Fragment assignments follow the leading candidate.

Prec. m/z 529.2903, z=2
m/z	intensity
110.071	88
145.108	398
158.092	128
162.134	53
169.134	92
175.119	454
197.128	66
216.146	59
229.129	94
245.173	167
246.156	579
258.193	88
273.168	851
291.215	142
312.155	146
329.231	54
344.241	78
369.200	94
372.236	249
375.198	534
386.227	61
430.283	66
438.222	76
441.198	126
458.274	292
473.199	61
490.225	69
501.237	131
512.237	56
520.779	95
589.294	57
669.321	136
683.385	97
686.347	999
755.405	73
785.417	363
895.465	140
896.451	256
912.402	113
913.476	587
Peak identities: 175.119 (y1 +R) | 246.156 (y2 +A) | 375.198 (y3 +E) | 490.225 (y4 +D) | 589.294 (y5 +V) | 686.347 (y6 +P) | 785.417 (y7 +V) | 273.168 (b1 +[+144.1021]-Q) | 372.236 (b2 +V) | 683.385 (b5 +PVD) | 158.092 (y1-NH3) | 229.129 (y2-NH3) | 473.199 (y4-NH3) | 669.321 (y6-NH3) | 245.173 (a1) | 344.241 (a2) | 520.779 (prec-NH3++) | 169.134 (internal-VP-CO) | 197.128 (internal-VP) | 312.155 (internal-PVD) | 441.198 (internal-PVDE) | 512.237 (internal-PVDEA) | 145.108 (whole tag)
Top hit: [+144.1021]-QVPVDEAR (confident, 99%)
Elemental formula: C42[13C]3H76N13[15N]O15 | Error: -2.4 ppm | Intensity explained: 71% | Backbone bonds with an ion: 7 of 7 | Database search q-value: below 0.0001 | Organism: Mus musculus | Measured neutral mass: 1056.566 Da

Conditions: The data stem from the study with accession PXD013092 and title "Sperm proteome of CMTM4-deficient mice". This one is from Mus musculus. Sample details: material: sperm; itraq mix: Cmtm4 knockout and wild type. The protease used was trypsin. The mass spectrometer used for acquisition was Q Exactive.